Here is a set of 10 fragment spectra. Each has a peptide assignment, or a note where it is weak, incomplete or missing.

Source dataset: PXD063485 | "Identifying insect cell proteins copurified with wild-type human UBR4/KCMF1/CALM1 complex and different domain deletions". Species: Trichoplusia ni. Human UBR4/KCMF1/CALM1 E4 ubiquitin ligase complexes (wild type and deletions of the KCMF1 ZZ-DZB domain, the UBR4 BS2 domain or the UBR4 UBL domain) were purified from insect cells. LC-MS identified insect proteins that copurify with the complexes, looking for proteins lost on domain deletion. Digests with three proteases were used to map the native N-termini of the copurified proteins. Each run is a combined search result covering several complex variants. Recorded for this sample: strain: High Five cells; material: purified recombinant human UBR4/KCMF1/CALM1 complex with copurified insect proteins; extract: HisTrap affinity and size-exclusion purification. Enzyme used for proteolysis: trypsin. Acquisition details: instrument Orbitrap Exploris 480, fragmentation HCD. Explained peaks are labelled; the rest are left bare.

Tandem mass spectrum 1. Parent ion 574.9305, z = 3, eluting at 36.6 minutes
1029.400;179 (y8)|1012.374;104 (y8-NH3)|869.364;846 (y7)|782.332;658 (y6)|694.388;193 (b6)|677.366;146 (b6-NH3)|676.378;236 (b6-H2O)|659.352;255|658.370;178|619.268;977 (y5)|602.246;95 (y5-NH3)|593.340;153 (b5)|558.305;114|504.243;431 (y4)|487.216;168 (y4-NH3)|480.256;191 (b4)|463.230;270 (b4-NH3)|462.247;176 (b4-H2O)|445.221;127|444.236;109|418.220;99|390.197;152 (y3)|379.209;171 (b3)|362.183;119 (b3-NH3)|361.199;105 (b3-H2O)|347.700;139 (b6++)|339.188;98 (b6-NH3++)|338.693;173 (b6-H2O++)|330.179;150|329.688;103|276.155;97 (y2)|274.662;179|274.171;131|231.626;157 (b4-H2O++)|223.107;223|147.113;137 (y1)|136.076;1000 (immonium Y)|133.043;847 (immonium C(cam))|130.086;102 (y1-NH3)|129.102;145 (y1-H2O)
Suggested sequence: QIHTLTC(+57.02)SYDNNEK
Estimated confidence: 99%
Alternative assignments: n/a

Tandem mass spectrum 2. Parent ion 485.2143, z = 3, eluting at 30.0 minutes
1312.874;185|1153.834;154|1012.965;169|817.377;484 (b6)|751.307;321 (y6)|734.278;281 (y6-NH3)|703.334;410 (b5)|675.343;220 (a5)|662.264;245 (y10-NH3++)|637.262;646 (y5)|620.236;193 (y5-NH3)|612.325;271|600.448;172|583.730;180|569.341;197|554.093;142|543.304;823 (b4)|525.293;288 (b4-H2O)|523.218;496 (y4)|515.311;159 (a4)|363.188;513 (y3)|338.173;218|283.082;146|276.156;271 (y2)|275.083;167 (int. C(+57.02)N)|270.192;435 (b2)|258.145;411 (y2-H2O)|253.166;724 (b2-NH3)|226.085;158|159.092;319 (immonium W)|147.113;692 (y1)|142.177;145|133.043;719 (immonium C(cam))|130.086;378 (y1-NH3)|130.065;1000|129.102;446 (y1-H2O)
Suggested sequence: IRWSC(+57.02)NNC(+57.02)SEK
Estimated confidence: 99%
Alternative assignments: n/a

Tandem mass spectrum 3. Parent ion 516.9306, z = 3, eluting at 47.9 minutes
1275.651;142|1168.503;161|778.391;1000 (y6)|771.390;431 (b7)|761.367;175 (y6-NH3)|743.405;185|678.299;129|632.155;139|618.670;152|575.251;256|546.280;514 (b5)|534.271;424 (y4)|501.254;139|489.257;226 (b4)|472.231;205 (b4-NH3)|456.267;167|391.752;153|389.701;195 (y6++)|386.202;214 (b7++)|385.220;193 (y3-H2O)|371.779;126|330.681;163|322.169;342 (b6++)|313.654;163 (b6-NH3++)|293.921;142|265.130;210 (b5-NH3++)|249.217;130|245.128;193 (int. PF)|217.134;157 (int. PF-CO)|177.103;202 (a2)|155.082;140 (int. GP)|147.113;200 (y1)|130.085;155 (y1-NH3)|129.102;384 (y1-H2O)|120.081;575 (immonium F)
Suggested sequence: GFRQGPQPFMQQK
Estimated confidence: 99%
Alternative assignments: n/a

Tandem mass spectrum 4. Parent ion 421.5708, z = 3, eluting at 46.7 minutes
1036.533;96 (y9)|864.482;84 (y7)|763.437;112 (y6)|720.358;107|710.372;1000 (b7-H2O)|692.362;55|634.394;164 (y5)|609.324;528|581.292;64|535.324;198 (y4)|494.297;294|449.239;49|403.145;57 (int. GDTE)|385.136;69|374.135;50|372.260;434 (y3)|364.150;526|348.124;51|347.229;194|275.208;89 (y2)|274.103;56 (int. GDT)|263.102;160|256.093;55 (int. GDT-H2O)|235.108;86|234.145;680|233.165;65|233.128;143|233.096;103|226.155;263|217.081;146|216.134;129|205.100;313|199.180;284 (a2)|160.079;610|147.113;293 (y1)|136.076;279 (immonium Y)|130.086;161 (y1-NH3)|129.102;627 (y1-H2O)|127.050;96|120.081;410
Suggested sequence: LLGDTEVYPKK
Estimated confidence: 99%
Alternative assignments: n/a

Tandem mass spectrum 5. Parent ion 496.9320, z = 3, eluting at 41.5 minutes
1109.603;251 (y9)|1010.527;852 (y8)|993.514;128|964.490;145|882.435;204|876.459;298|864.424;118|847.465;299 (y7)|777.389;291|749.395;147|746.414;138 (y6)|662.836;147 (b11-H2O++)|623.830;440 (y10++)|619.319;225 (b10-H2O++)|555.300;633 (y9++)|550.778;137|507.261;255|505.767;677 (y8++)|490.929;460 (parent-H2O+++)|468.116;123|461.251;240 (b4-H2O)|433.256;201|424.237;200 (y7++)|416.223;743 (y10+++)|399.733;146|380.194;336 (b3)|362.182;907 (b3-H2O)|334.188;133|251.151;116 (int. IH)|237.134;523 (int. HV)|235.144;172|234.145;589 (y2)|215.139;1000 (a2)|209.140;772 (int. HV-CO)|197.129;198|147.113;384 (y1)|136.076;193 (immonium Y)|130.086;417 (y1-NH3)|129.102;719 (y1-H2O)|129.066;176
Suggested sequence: EIHVYTLRNESK
Estimated confidence: 99%
Alternative assignments: n/a

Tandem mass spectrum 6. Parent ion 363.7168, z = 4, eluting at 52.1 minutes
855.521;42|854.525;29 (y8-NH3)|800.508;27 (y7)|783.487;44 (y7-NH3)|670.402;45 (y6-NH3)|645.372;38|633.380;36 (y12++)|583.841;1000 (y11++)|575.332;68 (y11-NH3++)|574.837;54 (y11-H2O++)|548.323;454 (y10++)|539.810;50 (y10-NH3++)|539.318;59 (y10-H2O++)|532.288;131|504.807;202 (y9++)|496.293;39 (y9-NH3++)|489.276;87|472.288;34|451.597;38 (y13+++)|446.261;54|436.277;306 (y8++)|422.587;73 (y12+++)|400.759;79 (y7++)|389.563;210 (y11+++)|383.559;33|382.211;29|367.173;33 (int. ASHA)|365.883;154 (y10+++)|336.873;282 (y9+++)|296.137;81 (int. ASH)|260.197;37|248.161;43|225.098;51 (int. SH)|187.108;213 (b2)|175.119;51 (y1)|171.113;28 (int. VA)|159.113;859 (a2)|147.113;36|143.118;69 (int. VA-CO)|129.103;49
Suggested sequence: VSVASHAISRVIGR
Estimated confidence: 99%
Alternative assignments: n/a

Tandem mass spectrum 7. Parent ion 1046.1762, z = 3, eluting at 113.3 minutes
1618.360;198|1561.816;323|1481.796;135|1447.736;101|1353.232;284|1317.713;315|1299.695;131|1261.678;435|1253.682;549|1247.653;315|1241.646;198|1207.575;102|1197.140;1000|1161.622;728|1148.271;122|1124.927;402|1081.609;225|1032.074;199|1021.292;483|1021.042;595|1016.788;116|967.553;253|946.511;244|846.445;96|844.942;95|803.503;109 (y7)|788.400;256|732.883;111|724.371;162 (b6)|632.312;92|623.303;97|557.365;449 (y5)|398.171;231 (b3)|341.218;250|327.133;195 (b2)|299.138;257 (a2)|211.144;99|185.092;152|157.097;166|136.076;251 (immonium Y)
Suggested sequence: YYAVNIPLRDGM(+15.99)DDDSYESIFVPIISK
Estimated confidence: 60%
Alternative assignments: n/a

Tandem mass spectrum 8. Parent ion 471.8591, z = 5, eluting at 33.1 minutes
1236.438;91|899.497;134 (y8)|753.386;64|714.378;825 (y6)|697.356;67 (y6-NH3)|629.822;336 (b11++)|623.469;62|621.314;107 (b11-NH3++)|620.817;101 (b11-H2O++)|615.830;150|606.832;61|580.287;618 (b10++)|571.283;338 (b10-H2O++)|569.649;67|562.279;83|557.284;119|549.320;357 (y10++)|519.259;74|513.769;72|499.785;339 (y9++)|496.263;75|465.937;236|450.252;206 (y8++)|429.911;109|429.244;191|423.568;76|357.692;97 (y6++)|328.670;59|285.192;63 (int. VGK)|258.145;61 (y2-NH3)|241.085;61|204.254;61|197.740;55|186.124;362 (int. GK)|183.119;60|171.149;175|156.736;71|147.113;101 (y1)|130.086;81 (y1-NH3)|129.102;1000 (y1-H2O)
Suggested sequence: KLDNKRDDSSVVVGKPNDIQK
Estimated confidence: 90%
Alternative assignments: n/a

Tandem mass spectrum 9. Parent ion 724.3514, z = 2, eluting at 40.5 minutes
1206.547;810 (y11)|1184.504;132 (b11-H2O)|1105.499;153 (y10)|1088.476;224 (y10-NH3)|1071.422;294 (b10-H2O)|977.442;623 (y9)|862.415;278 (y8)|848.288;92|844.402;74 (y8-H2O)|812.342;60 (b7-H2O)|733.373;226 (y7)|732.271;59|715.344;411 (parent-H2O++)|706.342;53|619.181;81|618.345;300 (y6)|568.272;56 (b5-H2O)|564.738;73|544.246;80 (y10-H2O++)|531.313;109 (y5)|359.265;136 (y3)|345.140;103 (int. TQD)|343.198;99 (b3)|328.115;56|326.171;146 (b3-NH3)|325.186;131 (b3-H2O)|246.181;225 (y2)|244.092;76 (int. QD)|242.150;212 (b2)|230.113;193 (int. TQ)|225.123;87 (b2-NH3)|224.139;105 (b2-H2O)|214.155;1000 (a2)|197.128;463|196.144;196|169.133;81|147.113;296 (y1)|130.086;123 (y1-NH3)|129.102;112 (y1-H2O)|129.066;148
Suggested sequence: QITQDEDSGDIVK
Estimated confidence: 99%
Alternative assignments: n/a

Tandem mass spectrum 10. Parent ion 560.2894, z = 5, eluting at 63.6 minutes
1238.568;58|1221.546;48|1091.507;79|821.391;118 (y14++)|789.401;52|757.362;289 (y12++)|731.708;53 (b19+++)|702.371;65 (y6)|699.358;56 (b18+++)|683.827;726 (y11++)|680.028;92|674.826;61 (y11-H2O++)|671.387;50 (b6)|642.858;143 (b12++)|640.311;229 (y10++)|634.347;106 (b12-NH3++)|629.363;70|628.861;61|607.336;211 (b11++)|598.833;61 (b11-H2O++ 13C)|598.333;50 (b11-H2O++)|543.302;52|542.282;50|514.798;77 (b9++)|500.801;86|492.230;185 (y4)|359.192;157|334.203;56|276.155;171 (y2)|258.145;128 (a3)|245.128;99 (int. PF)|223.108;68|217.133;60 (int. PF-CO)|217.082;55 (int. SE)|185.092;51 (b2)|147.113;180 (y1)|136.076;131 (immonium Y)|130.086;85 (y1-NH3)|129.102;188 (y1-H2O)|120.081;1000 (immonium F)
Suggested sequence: SPTRTKPFIQGAFSYEREPISEEK
Estimated confidence: 99%
Alternative assignments: n/a